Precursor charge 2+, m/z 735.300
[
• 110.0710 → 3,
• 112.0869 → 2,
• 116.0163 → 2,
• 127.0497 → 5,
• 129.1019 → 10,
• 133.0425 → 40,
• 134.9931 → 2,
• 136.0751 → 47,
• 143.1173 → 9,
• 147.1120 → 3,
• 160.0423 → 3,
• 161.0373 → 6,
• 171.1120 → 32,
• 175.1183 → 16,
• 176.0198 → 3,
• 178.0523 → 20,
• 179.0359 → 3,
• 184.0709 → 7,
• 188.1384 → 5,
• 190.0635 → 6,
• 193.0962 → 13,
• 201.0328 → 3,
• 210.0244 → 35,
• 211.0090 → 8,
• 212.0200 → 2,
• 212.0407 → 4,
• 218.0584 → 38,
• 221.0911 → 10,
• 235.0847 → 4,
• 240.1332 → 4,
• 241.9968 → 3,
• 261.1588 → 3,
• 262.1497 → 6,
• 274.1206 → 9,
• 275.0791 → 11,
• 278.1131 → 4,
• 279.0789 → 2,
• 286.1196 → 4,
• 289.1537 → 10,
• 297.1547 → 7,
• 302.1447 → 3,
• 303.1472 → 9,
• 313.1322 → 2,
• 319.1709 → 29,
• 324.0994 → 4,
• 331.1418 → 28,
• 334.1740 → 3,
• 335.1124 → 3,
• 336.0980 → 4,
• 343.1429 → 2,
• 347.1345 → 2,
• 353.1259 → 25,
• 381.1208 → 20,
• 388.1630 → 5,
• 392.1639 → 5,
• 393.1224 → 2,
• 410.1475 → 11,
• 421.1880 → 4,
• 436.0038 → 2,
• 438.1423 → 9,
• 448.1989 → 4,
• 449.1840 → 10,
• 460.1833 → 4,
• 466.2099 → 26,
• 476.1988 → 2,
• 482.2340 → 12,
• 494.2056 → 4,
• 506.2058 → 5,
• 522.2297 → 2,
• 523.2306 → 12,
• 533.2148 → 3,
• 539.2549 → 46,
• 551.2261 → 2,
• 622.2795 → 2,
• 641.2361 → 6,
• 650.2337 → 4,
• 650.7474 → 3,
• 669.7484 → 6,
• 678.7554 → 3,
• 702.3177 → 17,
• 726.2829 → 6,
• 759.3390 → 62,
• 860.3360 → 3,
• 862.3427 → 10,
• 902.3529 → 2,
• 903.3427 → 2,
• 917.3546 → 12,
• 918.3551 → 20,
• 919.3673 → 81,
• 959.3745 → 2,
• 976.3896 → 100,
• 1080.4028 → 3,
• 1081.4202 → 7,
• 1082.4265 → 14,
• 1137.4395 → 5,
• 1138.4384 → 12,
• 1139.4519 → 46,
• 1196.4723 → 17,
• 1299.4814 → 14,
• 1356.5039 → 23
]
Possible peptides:
* GLGCGYGYGCGYGSR: strong, 90%
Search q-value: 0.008
Neutral mass: 1468.585 Da
Peak annotations:
immonium R-NH3: 112.0869
immonium Y: 136.0751
a2+: 143.1173
b2+: 171.1120
y1+: 175.1183
internal-GCG: 218.0584
y2+: 262.1497
internal-LGC: 274.1206
internal-GYG: 278.1131
y3-NH3+: 302.1447
a4+: 303.1472
b4-H2O+: 313.1322
y3+: 319.1709
internal-CGY: 324.0994
b4+: 331.1418
internal-GCGY: 381.1208
b5+: 388.1630
y9++: 460.1833
y4+: 482.2340
y5-NH3+: 522.2297
a6+: 523.2306
b6-H2O+: 533.2148
y5+: 539.2549
b6+: 551.2261
y13-H2O++: 641.2361
y8+: 862.3427
y9+: 919.3673
y10+: 1082.4265
y11+: 1139.4519
y13+: 1299.4814

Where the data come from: Organisms in this study: Homo sapiens and Mus musculus. The enzyme used for digestion was trypsin. MS used: Q Exactive.